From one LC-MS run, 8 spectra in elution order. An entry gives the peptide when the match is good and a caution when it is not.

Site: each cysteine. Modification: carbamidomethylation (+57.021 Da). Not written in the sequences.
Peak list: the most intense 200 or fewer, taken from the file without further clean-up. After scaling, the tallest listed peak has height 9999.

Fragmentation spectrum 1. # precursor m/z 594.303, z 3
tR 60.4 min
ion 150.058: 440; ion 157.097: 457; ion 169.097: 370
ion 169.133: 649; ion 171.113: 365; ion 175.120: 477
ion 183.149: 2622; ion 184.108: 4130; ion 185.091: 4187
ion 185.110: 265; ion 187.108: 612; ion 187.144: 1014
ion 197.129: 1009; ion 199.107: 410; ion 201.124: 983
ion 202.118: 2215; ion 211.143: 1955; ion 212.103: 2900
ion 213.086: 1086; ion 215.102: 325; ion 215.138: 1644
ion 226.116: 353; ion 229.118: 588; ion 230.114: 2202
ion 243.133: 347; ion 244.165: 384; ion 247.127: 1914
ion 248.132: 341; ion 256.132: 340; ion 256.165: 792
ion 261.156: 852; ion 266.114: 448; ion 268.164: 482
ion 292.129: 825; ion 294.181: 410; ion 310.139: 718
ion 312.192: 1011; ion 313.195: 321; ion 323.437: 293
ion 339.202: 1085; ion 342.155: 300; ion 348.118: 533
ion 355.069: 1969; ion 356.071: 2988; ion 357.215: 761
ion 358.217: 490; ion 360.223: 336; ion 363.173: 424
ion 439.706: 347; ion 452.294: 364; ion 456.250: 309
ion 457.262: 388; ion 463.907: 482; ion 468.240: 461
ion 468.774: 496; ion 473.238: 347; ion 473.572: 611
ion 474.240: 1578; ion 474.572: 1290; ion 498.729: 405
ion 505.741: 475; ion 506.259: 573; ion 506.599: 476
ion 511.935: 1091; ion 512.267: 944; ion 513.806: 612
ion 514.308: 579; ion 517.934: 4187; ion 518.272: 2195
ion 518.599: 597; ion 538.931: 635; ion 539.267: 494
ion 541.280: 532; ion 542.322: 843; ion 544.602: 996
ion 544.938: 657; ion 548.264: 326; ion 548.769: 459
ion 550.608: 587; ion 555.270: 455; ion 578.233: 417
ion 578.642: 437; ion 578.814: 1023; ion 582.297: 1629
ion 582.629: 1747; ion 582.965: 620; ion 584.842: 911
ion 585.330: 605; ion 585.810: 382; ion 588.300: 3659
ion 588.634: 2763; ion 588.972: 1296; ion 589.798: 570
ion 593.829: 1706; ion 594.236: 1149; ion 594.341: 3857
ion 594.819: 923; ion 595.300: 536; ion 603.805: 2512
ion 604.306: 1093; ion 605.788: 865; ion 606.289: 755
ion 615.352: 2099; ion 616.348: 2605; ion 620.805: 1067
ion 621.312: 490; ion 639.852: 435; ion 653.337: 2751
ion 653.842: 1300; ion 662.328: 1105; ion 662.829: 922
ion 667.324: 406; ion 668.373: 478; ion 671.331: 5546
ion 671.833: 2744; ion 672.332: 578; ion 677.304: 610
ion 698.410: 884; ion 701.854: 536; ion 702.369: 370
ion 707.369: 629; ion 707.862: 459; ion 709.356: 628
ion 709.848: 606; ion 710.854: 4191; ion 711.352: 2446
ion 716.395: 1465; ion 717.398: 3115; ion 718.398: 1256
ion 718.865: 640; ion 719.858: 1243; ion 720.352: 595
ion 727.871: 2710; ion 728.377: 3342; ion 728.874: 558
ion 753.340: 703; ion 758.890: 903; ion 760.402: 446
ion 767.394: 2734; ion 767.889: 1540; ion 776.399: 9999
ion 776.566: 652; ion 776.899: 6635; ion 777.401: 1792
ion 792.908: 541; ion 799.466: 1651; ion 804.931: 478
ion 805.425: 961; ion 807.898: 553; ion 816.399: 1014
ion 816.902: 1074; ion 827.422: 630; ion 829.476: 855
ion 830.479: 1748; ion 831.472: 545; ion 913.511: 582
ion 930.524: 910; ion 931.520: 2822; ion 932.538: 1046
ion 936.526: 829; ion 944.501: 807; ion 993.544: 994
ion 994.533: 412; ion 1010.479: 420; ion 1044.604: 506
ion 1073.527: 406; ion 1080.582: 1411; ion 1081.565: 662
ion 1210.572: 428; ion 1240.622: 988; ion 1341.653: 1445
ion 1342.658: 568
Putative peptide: QTPLTCSGHTRPVVDL
Certainty: 99%
Competing matches: none
Formula: C75H125N23O25S
Explained intensity: 42%
Bonds covered: 11 of 15
Neutral mass: 1779.887 Da
Peptide ends: one end was not made by the enzyme
Explained peaks:
- y14++, 776.399
- y14++ iso1, 776.899
- y12++, 671.331
- y14+++, 517.934
- parent-H2O+++, 588.300
- y13++ iso1, 728.377
- b2-H2O+, 212.103
- parent-H2O+++ iso1, 588.634
- y12++ iso1, 671.833
- y14-H2O++, 767.394
- y13++, 727.871
- a2+, 202.118
- b2+, 230.114
- y14+++ iso1, 518.272
- y2+, 247.127
- y14++ iso2, 777.401
- y7+, 799.466
- y14-H2O++ iso1, 767.889
- y12+, 1341.653
- y10+, 1080.582
- parent-H2O+++ iso2, 588.972
- y12-H2O++, 662.328
- b2-NH3+, 213.086
- b15-H2O++ iso1, 816.902
- y11++, 620.805
- b15-H2O++, 816.399
- internal TPL, 312.192
- y9+, 993.544
- y11+, 1240.622
- y12-H2O++ iso1, 662.829
- b14-H2O++, 758.890
- y6+, 698.410
- y5+, 542.322
- y8+, 936.526
- b3-NH3+, 310.139
- y13-H2O++, 718.865
- b13-H2O++, 709.356
- b13-NH3++, 709.848
- y2-H2O+, 229.118
- y12++ iso2, 672.332
- y12+ iso1, 1342.658
- y13++ iso2, 728.874
- y8++, 468.774
- y11++ iso1, 621.312
- internal TPL-H2O, 294.181
- internal RPVV, 452.294
- y2+ iso1, 248.132
- internal TPL iso1, 313.195

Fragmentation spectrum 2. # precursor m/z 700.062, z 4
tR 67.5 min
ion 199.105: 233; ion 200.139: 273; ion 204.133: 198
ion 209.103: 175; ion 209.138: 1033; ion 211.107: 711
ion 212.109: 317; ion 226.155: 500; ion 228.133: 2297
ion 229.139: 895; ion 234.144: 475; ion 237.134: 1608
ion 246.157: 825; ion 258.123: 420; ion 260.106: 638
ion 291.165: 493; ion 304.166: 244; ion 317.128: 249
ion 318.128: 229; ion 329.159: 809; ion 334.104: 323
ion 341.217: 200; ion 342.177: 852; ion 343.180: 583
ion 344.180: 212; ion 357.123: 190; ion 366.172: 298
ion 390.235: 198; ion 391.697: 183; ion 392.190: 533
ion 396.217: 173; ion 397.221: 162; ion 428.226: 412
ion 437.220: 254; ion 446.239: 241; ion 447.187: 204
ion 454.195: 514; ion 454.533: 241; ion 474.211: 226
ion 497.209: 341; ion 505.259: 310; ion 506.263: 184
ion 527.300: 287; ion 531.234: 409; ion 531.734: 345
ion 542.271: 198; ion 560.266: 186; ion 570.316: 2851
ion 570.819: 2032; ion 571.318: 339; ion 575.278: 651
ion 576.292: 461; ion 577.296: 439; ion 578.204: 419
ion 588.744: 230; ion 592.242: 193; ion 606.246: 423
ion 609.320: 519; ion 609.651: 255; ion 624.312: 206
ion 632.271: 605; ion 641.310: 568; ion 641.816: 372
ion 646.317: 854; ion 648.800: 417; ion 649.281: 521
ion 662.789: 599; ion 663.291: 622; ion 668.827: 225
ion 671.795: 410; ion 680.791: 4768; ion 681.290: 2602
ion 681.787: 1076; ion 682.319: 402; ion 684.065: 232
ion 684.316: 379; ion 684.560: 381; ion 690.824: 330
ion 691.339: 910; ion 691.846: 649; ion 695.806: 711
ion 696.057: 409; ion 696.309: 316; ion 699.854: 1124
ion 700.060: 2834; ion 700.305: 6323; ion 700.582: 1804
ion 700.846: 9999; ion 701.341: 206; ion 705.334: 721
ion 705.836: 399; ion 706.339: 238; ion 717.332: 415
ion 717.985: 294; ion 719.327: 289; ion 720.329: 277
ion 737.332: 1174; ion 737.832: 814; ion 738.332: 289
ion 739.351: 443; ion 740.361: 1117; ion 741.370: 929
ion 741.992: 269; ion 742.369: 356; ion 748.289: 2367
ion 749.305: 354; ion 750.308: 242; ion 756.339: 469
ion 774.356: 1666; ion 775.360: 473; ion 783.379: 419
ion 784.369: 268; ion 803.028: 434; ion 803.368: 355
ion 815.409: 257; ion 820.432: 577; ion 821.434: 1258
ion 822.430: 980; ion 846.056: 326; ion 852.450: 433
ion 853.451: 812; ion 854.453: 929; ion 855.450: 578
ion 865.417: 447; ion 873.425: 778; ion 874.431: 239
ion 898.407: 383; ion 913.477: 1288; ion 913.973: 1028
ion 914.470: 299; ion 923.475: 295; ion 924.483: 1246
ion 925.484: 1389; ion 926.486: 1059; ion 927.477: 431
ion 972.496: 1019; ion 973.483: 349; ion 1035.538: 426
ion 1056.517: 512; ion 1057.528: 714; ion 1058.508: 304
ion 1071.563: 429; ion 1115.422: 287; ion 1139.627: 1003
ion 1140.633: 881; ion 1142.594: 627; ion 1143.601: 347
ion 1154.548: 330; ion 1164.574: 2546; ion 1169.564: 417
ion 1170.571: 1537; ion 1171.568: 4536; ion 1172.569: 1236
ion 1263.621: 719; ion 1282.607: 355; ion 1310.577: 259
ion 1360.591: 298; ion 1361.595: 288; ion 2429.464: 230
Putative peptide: M(+15.99)DKEETKDW(+31.99)ILPSDYDHAEAEAR
Certainty: 85%
Competing matches: something unlisted (15%)
Formula: C118H177N31O46S
Explained intensity: 28%
Bonds covered: 14 of 22
Neutral mass: 2796.219 Da
Explained peaks:
- parent++++ iso1, 700.305
- y12++, 680.791
- parent++++, 700.060
- y12++ iso1, 681.290
- y13++, 737.332
- y12++ iso2, 681.787
- y6+, 646.317
- y2+, 246.157
- y13++ iso1, 737.832
- parent-NH3++++, 695.806
- y5+, 575.278
- b10++ iso1, 663.291
- y11++, 632.271
- b10++, 662.789
- y7++, 392.190
- y12+++, 454.195
- y20+++, 803.028
- b9++, 606.246
- y7+, 783.379
- y4-H2O+, 428.226
- y12-H2O++, 671.795
- y9++, 531.234
- parent-NH3++++ iso1, 696.057
- y8+, 898.407
- parent-CH4SO++++ iso1, 684.316
- y20+++ iso1, 803.368
- y9++ iso1, 531.734
- b8++, 497.209
- parent-NH3++++ iso2, 696.309
- y12+, 1360.591
- b17+++, 717.985
- y13++ iso2, 738.332
- b11++, 719.327
- y12+ iso1, 1361.595
- y12+++ iso1, 454.533
- y4+, 446.239
- parent-CH4SO++++, 684.065
- y10++, 588.744
- internal DW(+31.99)I, 447.187

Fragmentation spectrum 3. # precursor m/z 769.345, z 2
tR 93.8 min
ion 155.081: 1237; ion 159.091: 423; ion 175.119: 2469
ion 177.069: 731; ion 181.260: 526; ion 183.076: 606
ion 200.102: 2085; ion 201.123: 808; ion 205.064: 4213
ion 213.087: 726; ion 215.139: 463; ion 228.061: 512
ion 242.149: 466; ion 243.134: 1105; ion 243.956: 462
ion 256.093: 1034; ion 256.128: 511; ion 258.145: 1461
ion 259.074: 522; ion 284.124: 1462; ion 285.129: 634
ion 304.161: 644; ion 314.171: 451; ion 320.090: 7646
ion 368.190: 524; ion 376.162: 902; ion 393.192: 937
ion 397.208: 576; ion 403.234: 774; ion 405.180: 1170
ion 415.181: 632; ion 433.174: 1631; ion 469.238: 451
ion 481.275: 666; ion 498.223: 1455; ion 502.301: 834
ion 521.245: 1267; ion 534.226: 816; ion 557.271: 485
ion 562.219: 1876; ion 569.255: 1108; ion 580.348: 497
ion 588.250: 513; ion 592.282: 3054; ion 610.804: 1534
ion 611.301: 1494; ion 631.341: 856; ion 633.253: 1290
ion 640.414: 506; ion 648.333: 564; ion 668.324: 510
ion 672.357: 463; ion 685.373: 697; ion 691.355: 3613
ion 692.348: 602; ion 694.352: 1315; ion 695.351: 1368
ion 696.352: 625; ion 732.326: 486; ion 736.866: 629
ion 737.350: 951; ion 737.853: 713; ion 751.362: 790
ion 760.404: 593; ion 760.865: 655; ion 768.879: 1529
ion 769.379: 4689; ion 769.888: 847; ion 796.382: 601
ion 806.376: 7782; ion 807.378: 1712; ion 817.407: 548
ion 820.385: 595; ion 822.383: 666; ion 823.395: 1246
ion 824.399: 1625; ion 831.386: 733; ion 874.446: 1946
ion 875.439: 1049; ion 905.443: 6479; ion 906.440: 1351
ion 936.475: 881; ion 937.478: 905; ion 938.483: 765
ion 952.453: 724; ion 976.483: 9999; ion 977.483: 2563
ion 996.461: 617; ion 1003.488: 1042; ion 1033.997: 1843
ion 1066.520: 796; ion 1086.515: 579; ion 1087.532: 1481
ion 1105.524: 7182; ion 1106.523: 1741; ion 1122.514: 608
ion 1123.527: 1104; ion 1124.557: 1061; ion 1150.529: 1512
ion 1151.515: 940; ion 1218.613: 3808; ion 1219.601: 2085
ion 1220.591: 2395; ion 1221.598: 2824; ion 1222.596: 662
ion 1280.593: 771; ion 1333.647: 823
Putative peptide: M(+15.99)GDLEAVDVAQW(+31.99)R
Certainty: 90%
Competing matches: none
Formula: C64H100N18O24S
Explained intensity: 55%
Bonds covered: 11 of 12
Neutral mass: 1536.675 Da
Explained peaks:
- y8+, 976.483
- y6+, 806.376
- b3+, 320.090
- y9+, 1105.524
- y7+, 905.443
- b2+, 205.064
- y10+, 1218.613
- y5+, 691.355
- y4+, 592.282
- y8+ iso1, 977.483
- y1+, 175.119
- internal AQ, 200.102
- b5+, 562.219
- y9+ iso1, 1106.523
- y6+ iso1, 807.378
- b4+, 433.174
- b5-CH4SO+, 498.223
- y7+ iso1, 906.440
- b6+, 633.253
- y3+, 521.245
- a4+, 405.180
- b6-CH4SO+, 569.255
- internal LE, 243.134
- b3-CH4SO+, 256.093
- parent-CH4SO++, 737.350
- y2+, 393.192
- y2-NH3+, 376.162
- y11+, 1333.647
- a2+, 177.069
- parent-CH4SO++ iso1, 737.853
- internal GDLE, 415.181
- b7-CH4SO+, 668.324
- b7+, 732.326
- internal LE-CO, 215.139
- internal LEA, 314.171
- Imm-W, 159.091

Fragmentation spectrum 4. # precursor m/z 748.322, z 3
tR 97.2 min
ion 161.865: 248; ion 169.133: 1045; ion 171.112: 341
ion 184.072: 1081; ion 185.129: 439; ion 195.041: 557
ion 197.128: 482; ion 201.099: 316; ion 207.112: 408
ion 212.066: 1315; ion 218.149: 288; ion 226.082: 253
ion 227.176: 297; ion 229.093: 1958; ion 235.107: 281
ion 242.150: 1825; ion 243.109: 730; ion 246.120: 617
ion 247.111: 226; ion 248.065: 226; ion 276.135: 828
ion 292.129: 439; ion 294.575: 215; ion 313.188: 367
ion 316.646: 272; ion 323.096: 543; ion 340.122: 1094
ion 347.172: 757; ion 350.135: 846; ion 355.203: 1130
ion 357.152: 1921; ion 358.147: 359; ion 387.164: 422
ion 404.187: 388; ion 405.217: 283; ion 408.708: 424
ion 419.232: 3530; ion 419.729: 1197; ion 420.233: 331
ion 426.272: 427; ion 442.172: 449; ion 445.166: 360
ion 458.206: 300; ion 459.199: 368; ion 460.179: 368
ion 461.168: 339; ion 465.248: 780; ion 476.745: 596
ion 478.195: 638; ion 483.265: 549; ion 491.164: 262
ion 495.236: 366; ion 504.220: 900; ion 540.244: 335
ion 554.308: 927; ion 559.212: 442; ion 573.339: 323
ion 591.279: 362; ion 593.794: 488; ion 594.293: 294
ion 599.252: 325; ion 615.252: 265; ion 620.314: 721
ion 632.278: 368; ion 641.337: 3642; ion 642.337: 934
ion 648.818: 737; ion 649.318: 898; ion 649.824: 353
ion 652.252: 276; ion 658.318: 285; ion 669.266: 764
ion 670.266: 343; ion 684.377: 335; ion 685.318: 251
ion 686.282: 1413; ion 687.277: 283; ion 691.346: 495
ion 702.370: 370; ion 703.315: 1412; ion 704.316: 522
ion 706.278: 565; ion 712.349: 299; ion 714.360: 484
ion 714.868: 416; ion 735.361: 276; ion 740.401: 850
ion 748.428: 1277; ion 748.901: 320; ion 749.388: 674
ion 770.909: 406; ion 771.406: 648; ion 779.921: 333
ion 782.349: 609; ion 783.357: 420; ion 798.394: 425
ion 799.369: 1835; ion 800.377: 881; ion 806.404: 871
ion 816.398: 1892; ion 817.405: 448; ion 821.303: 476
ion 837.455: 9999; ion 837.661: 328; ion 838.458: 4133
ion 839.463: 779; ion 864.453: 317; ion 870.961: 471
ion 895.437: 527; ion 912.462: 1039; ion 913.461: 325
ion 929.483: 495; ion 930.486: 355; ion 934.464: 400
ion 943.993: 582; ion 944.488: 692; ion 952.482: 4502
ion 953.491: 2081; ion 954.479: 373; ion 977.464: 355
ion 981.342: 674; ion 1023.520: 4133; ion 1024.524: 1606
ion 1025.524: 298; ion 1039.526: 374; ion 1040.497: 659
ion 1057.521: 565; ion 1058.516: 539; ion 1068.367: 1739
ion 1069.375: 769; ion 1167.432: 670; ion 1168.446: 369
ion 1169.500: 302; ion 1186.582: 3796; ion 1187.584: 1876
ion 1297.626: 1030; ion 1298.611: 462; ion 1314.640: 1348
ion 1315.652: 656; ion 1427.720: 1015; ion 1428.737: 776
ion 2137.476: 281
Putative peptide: GILGYTEDQVVSCDFNSDSH
Certainty: 90%
Competing matches: none
Formula: C94H139N25O37S
Explained intensity: 7%
Bonds covered: 10 of 19
Neutral mass: 2241.944 Da
Peptide ends: one end was not made by the enzyme
Explained peaks:
- y9+, 1068.367
- y3-H2O+, 340.122
- y9+ iso1, 1069.375
- y2+, 243.109
- y8+, 981.342
- y10+, 1167.432
- y6+, 706.278
- y7+, 821.303
- y5+, 559.212
- y4+, 445.166
- b9+, 977.464
- b2+, 171.112
- y8++, 491.164

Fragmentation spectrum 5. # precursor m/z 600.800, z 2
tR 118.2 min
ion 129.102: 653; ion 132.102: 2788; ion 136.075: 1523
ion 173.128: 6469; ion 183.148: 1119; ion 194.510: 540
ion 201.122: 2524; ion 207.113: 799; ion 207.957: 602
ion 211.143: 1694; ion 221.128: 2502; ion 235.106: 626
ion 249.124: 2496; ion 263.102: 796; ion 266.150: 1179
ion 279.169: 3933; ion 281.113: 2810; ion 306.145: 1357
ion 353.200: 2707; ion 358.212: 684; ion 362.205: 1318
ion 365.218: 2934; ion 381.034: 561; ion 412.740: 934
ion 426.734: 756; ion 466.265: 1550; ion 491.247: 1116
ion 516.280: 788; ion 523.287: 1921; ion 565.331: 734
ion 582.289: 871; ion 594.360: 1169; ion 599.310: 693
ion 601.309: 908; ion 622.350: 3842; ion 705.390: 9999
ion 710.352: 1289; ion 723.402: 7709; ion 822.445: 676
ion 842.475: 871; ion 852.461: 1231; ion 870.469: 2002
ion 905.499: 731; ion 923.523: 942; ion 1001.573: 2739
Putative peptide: YAALYQPLFD
Certainty: 80%
Competing matches: something unlisted (20%)
Neutral mass: 1199.585 Da
Explained peaks:
- y2+, 281.113
- Imm-Y, 136.075
- b3+, 306.145
- b6+, 710.352
- y4+, 491.247
- b5+, 582.289
- a2+, 207.113
- y2-H2O+, 263.102
- b2+, 235.106

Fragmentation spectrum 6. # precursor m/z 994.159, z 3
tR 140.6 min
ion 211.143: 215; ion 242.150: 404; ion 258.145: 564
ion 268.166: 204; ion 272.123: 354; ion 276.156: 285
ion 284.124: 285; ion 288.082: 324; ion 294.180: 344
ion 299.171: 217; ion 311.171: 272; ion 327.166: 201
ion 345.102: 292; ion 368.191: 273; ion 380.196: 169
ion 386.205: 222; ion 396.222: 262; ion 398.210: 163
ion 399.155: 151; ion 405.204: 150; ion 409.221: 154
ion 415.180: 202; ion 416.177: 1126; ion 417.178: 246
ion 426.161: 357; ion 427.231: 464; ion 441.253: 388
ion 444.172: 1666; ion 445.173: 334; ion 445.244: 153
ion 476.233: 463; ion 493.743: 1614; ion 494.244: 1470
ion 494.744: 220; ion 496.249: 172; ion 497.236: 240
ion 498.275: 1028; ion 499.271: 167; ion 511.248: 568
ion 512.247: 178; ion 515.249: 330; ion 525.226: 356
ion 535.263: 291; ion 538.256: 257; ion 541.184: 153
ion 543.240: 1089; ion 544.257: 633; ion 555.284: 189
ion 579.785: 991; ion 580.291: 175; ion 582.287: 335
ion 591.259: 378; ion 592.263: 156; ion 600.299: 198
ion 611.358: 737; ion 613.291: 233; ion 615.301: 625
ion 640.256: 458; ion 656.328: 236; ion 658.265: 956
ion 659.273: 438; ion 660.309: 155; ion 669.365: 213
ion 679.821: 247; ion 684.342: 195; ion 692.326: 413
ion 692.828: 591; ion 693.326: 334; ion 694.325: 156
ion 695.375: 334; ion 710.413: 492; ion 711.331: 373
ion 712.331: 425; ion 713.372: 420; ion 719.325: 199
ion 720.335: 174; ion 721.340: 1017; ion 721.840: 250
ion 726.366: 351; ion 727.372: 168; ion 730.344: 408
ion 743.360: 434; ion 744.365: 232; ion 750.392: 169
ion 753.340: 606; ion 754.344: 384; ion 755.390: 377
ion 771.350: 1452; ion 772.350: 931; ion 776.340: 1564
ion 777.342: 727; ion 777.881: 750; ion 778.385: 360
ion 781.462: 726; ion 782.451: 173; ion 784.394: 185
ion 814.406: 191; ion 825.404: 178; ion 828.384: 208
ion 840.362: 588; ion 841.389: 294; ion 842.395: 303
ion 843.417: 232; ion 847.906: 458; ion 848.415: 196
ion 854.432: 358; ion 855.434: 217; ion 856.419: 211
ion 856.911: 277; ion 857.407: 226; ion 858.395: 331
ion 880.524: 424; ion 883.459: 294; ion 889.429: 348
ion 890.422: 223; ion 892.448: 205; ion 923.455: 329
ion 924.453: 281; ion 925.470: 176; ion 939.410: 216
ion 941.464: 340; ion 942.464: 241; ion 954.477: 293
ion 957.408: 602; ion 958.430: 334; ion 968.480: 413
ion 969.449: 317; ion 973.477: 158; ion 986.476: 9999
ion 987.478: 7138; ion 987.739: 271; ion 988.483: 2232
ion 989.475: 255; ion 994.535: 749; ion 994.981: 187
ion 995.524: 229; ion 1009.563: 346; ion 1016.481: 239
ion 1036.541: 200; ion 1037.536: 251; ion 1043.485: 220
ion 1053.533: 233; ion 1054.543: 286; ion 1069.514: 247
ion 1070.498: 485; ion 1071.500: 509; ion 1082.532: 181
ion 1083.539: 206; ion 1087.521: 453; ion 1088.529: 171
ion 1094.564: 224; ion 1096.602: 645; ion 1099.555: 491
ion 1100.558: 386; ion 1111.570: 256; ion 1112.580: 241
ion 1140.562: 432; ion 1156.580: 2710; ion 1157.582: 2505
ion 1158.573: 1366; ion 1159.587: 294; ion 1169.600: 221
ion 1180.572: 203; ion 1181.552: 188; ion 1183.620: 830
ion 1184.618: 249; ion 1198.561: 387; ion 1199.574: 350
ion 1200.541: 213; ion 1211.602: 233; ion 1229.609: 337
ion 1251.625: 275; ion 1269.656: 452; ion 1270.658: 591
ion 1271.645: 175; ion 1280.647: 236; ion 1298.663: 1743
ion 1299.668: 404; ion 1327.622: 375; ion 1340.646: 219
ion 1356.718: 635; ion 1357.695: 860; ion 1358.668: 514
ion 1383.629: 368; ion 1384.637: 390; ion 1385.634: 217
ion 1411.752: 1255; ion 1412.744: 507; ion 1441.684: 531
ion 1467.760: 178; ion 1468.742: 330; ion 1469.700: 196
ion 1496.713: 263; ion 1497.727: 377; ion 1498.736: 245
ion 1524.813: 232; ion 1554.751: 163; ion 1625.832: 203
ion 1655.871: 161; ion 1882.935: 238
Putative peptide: N(+0.98)GDGVVDIGELQQGLQSLGIPLGQDAEEK
Certainty: 98%
Competing matches: none
Formula: C126H206N34O49
Explained intensity: 55%
Bonds covered: 21 of 28
Neutral mass: 2979.455 Da
Explained peaks:
- y9+, 986.476
- y9+ iso1, 987.478
- y11+, 1156.580
- y11+ iso1, 1157.582
- y9+ iso2, 988.483
- b5+, 444.172
- y9++, 493.743
- y7+, 776.340
- y9++ iso1, 494.244
- b8+, 771.350
- a5+, 416.177
- b6+, 543.240
- b7+, 658.265
- b8+ iso1, 772.350
- y7+ iso1, 777.342
- b8-H2O+, 753.340
- b10+, 957.408
- y12+ iso1, 1270.658
- internal PLGQD, 511.248
- y2-H2O+, 258.145
- b11+ iso1, 1071.500
- y10+, 1099.555
- b11+, 1070.498
- internal LQQG, 427.231
- y4+, 476.233
- b7-H2O+, 640.256
- y12+, 1269.656
- b7+ iso1, 659.273
- a8+, 743.360
- internal LQ, 242.150
- b14+ iso1, 1384.637
- b12+, 1198.561
- y10+ iso1, 1100.558
- b8-H2O+ iso1, 754.344
- y5+, 591.259
- b15+ iso1, 1497.727
- b14+, 1383.629
- b5-H2O+, 426.161
- b6-H2O+, 525.226
- internal DGV, 272.123
- b12+ iso1, 1199.574
- y8+, 889.429
- internal PLGQDA, 582.287
- b5+ iso1, 445.173
- b3+, 288.082
- y9-NH3+, 969.449
- y17-NH3++, 883.459
- b4+, 345.102
- y2+, 276.156
- b15+, 1496.713
- internal PLGQ, 396.222
- a5+ iso1, 417.178
- b15+ iso2, 1498.736
- a8+ iso1, 744.365
- internal GLQS, 386.205
- y9++ iso2, 494.744
- internal QGL, 299.171
- b14+ iso2, 1385.634
- b10-H2O+, 939.410
- internal IP, 211.143
- y10-NH3+ iso1, 1083.539
- internal GIP, 268.166
- internal DIGE, 415.180
- y6+, 719.325
- y10-NH3+, 1082.532
- internal PLGQD iso1, 512.247
- y6+ iso1, 720.335
- y5+ iso1, 592.263

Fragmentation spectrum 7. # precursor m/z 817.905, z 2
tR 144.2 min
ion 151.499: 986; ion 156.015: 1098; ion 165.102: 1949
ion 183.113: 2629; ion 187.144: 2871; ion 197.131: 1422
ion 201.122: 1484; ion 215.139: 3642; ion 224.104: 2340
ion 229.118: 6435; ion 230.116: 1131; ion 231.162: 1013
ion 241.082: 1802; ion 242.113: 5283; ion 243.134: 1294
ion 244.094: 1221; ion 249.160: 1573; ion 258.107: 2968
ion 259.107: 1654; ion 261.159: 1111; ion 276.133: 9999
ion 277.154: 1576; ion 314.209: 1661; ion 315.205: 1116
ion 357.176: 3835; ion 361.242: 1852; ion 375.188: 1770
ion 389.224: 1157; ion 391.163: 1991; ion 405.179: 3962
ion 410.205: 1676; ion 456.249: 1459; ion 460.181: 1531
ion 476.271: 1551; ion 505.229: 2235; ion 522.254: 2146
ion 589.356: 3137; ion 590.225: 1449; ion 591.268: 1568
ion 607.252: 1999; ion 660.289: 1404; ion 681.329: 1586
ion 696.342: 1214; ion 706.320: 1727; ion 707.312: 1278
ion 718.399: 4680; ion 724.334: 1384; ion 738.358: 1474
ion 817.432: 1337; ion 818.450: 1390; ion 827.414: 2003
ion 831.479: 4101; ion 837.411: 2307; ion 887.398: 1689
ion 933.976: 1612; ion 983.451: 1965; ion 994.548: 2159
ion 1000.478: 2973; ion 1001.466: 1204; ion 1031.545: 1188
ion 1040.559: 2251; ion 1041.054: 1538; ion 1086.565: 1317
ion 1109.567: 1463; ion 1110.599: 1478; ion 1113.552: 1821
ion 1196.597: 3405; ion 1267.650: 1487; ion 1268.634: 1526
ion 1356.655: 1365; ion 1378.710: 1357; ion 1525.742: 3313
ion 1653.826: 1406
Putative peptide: ISFNEFVYIFQEV
Certainty: 99%
Competing matches: none
Formula: C80H111N15O22
Explained intensity: 25%
Bonds covered: 7 of 12
Neutral mass: 1633.795 Da
Peptide ends: one end was not made by the enzyme
Explained peaks:
- y2-H2O+, 229.118
- internal FQE, 405.179
- y3-H2O+, 357.176
- b8+, 1000.478
- b2-H2O+, 183.113
- b7+, 837.411
- y4-NH3+, 505.229
- y4+, 522.254
- b8-NH3+, 983.451
- b9+, 1113.552
- y3+, 375.188
- internal FVY, 410.205
- b5+, 591.268
- b2+, 201.122
- b6+, 738.358

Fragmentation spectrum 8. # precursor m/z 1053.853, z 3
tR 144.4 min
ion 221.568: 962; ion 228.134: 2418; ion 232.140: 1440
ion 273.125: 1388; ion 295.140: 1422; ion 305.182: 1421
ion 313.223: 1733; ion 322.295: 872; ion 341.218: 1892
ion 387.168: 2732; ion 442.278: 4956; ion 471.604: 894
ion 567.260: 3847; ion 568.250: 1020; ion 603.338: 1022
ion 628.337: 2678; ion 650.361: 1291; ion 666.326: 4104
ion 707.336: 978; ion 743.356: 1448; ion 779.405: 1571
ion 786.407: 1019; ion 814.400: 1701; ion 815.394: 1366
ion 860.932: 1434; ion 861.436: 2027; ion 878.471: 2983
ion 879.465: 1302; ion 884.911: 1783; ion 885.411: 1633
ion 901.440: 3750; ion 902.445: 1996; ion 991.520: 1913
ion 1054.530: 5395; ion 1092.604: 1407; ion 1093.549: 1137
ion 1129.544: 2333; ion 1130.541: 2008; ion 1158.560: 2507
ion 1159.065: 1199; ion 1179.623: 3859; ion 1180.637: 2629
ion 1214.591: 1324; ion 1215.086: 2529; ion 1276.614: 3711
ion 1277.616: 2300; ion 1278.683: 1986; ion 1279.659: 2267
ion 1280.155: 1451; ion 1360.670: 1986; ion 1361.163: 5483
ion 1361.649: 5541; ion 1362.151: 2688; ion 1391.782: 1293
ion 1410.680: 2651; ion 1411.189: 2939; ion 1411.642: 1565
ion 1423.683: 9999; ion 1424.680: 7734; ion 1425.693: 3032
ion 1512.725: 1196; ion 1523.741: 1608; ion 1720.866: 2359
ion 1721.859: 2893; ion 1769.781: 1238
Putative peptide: GLGLVYELGSEQDQQELVSTLVETLMTGK + a sodium ion in place of a proton (+21.982 Da) (site open)
Certainty: 90%
Competing matches: none
Neutral mass: 3158.537 Da
Explained peaks:
- b13+, 1361.649
- y24++ iso1, 1361.163
- y11+, 1179.623
- y8+, 878.471
- y11+ iso1, 1180.637
- y22++ iso1, 1215.086
- b3+, 228.134
- y20++, 1129.544
- y8-NH3+, 861.436
- y12+, 1278.683
- y24++, 1360.670
- b4+, 341.218
- a4+, 313.223
- y7+, 779.405
- y3+, 305.182
- y10+, 1092.604
- y22++, 1214.591
- y13+, 1391.782
- y6+, 650.361
- b6+, 603.338

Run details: The sample is from Cricetulus griseus. Sample details: strain: CHO-K1 (monoclonal antibody producing); material: cells; medium: SFM-II; treatment: 37 °C (no shift). Peptides were produced with trypsin as the protease. Spectra from Orbitrap Eclipse, fragmentation method HCD.